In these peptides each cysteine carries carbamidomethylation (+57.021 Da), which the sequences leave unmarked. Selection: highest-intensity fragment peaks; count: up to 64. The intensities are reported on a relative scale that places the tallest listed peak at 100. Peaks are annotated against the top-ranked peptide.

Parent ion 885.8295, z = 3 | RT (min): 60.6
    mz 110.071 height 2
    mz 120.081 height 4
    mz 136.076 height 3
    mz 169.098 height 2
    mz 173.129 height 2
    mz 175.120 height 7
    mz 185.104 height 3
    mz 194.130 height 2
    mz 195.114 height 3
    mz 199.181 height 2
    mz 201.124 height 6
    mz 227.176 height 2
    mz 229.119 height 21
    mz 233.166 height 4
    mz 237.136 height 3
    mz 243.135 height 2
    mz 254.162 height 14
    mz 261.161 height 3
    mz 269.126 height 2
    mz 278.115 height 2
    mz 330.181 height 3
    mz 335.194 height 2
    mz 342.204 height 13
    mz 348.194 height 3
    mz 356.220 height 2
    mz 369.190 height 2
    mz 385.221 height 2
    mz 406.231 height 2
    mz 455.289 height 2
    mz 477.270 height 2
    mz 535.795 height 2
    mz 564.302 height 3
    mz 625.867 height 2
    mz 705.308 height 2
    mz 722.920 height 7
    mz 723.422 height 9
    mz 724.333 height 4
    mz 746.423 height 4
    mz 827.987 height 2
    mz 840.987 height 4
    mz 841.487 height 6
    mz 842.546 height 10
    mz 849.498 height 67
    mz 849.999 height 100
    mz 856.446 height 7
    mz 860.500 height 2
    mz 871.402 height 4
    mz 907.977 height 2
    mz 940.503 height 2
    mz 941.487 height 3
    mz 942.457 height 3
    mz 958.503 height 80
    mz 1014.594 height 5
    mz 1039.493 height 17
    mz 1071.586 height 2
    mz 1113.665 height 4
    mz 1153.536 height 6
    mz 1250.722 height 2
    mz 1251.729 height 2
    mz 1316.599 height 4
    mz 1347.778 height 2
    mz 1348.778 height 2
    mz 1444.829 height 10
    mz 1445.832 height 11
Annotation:
175.120	y1 +R
842.546	y7
1014.594	y9 +GD
1113.665	y10 +V
1250.722	y11 +H
625.867	y11++
1347.778	y12 +P
1444.829	y13 +P
722.920	y13++
849.498	y15++ +PR
261.161	b2 +FL
348.194	b3 +S
746.423	b6 +IER
958.503	b8 +PD
385.221	y3-NH3
840.987	y15-NH3++
330.181	b3-H2O
233.166	a2
173.129	internal LS-CO
195.114	internal PP
199.181	internal LI-CO
201.124	internal LS
227.176	internal LI
237.136	internal HV
243.135	internal IE
254.162	internal RP
369.190	internal RPD
110.071	imm H
120.081	imm F
723.422	y13++ iso1
841.487	y15-NH3++ iso1
849.999	y15++ iso1
1251.729	y11 iso1
1348.778	y12 iso1
1445.832	y13 iso1
Best hit: FLSIERPDPRPPHVGDTLILNLR (99%)
PTMs: none
Chemical formula: C120H195N35O33
Mass error: +0.4 ppm
Intensity explained: 76%
Protein's organism: Zalophus californianus
Precursor neutral mass: 2654.467 Da
Further peaks fit a co-eluting peptide: VELLYNPAFCSAATSK [z=2] - b2 229.119, y3 335.194, b3 342.204, y4 406.231, b4 455.289, y5 477.270, y6 564.302, y7 724.333, y8 871.402, y10 1039.493, y11 1153.536, y12 1316.599

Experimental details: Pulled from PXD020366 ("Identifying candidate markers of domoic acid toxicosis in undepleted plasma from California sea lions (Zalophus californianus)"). The material is from Zalophus californianus. Sample conditions: material: plasma, undepleted. Peptides were produced with trypsin as the protease. Instrument used: Orbitrap Fusion Lumos.